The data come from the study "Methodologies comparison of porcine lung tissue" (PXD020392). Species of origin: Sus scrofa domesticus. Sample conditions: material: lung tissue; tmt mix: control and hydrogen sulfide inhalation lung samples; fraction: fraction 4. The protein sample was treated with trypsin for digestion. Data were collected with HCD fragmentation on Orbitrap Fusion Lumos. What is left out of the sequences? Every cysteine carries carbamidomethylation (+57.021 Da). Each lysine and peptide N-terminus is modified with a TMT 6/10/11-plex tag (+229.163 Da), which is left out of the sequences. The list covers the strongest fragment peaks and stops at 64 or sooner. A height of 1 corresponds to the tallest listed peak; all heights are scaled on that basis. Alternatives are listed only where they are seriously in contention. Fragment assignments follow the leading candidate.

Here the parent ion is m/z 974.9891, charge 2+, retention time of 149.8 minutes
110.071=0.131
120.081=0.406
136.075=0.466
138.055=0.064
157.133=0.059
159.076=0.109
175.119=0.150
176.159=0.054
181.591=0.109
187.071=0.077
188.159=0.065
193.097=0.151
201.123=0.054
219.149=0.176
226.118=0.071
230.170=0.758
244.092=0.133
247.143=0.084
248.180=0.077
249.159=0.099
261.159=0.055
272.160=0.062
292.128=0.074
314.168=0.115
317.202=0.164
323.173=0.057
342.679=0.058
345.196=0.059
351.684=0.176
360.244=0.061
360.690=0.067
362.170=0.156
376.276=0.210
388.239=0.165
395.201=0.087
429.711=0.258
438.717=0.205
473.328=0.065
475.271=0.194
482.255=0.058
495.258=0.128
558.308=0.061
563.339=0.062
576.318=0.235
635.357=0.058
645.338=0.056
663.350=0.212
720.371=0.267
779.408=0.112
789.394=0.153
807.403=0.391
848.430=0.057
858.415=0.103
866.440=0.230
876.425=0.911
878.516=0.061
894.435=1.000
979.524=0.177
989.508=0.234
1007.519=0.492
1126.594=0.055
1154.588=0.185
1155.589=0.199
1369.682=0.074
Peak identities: 120.081 = Imm-F | 136.075 = Imm-Y | 159.076 = y2-H2O | 187.071 = DA internal | 201.123 = SI internal | 219.149 = FV-CO internal | 230.170 = tag ion | 244.092 = DAG internal | 247.143 = FV internal | 261.159 = IF internal | 272.160 = y3-H2O | 292.128 = AGY internal | 317.202 = b1 | 360.244 = a2 | 362.170 = FVD internal | 388.239 = b2 | 475.271 = b3 | 558.308 = b4-H2O | 576.318 = b4 | 635.357 = a5 | 645.338 = b5-H2O | 663.350 = b5 | 720.371 = b6 | 779.408 = a7 | 789.394 = b7-H2O | 807.403 = b7 | 866.440 = a8 | 876.425 = b8-H2O | 894.435 = b8 | 979.524 = a9 | 989.508 = b9-H2O | 1007.519 = b9 | 1126.594 = a10 | 1154.588 = b10 | 1155.589 = b10 iso1
Proposed peptides:
1. SASTSGSSIFVDAGYLAS [0.99]
Mods: only the fixed ones
Elemental formula: C82[13C]4H134N19[15N]O31
Calculated mass: 1947.9628 Da
Error: +0.4 ppm
Intensity explained: 74%
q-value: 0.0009
Residues the ladder does not order: V11-S18